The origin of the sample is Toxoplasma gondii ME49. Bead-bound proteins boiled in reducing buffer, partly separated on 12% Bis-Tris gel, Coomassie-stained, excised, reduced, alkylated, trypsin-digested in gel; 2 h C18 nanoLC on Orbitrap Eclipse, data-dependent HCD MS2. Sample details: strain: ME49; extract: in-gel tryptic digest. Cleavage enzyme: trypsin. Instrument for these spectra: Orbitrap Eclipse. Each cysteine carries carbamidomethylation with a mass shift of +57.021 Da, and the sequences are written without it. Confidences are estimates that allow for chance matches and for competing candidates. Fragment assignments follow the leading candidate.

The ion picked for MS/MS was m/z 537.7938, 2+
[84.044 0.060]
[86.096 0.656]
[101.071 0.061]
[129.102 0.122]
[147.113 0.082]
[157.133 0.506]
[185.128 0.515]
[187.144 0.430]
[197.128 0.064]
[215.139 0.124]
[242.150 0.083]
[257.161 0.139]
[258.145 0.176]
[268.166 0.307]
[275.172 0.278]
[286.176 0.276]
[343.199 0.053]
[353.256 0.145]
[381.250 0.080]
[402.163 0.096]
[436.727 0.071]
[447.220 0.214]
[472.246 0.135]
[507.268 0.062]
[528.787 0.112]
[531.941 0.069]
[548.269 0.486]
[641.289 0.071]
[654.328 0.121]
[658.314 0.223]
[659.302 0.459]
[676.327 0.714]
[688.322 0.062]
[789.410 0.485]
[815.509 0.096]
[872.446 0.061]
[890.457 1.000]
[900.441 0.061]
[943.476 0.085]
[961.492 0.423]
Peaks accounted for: 147.113 [y1]; 275.172 [y2]; 447.220 [y4]; 548.269 [y5]; 676.327 [y6]; 789.410 [y7]; 890.457 [y8]; 961.492 [y9]; 185.128 [b2]; 286.176 [b3]; 129.102 [y1-H2O]; 257.161 [y2-H2O]; 258.145 [y2-NH3]; 658.314 [y6-H2O]; 659.302 [y6-NH3]; 872.446 [y8-H2O]; 436.727 [y8-H2O^2]; 943.476 [y9-H2O]; 472.246 [y9-H2O^2]; 268.166 [b3-H2O]; 381.250 [b4-H2O]; 157.133 [a2]; 528.787 [p-H2O^2]; 187.144 [int(TI-CO)]; 197.128 [int(TI-H2O)]; 215.139 [int(TI)]; 242.150 [int(IQ)]; 343.199 [int(TIQ)]; 402.163 [int(QTGD)]; 84.044 [immonium Q-NH3]; 86.096 [immonium L/I]; 101.071 [immonium Q]
Putative peptide: LATIQTGDQK
Assignment confidence: almost certain
Formula: C45H79N13O17
Theoretical neutral mass: 1073.5717 Da
Precursor error: +1.3 ppm
Intensity explained: 93%
Backbone bonds with an ion: 8 of 9
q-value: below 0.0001
Source protein: Lanthionine synthetase C family protein (TGME49_213730, S8FC38)
Organism: Toxoplasma gondii
Order taken from the database: G7-D8